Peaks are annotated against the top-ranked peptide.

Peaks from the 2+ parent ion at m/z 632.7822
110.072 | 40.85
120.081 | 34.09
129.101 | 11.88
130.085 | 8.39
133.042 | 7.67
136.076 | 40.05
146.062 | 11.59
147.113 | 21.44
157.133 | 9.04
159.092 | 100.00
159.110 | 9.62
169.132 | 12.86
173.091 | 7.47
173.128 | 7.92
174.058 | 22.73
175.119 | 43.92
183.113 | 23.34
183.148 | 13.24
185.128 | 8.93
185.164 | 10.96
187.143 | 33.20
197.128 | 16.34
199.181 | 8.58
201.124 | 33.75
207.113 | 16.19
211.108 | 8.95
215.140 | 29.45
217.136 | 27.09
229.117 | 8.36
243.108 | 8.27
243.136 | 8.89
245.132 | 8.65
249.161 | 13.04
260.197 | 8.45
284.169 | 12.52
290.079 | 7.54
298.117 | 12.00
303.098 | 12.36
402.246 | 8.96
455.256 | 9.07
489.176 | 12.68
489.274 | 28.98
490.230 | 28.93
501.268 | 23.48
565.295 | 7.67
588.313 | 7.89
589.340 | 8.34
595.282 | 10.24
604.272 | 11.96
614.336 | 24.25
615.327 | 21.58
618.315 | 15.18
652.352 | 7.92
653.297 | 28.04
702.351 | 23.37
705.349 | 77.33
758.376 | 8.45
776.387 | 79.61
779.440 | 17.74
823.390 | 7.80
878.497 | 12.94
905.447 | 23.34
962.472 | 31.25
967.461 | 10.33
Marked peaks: 175.12: y1 +R, 402.25: y4 +GAV, 489.27: y5 +S, 618.32: y6 +E, 705.35: y7 +S, 776.39: y8 +A, 962.47: y9 +W, 174.06: b1 +[+42.0106]-M, 303.10: b2 +E, 489.18: b3 +W, 758.38: y8-H2O, 146.06: a1, 159.09: W immonium
Plausible peptides:
* [+42.0106]-MEWASESGAVR (prob. 99%)
Formula: C53H81N15O19S; Mass error: -4.4 ppm; Explained intensity: 36%; Cleavages seen: 8 of 10; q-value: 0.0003; Source protein: Endoplasmic reticulum metallopeptidase 1 (ERMP1, F1MI95); Species: Bos taurus

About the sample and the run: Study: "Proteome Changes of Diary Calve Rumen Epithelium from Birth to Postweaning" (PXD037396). The sample was sourced from Bos taurus. Experimental condition: strain: Holstein; material: rumen epithelium. Protein digestion was performed with trypsin. Recorded with HCD fragmentation (instrument: Q Exactive HF).